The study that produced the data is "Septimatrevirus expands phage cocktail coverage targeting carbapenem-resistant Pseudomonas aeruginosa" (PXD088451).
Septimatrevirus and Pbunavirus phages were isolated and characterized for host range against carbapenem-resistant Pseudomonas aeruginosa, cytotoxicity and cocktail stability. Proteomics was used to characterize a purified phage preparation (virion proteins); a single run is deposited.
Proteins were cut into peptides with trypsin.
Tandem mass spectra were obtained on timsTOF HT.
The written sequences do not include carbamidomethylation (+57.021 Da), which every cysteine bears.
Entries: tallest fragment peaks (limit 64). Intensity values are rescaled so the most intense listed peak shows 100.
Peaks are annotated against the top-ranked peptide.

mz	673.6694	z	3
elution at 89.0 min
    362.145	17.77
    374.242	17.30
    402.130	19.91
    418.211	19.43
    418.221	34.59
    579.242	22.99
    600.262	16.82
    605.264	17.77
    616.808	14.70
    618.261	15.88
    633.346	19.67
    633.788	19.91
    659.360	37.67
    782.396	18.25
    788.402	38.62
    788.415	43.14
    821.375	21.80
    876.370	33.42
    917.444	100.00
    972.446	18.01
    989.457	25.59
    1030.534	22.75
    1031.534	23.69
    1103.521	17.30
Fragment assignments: 418.221 (y3), 659.360 (y5), 788.402 (y6), 917.444 (y7), 1030.534 (y8), 579.242 (b5), 876.370 (b8), 989.457 (b9), 1031.534 (y8 isotope)
First choice: YQAESPEALLEEQLGWR (fairly high, 90%)
Modifications: none
Chemical formula: C90H135N23O30
Calculated mass: 2017.9745 Da
Bonds covered: 7 of 16
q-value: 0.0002
Neutral mass: 2017.986 Da
Order not shown by the fragments: Y1-S5, P6-A8, Q13-L14, G15-R17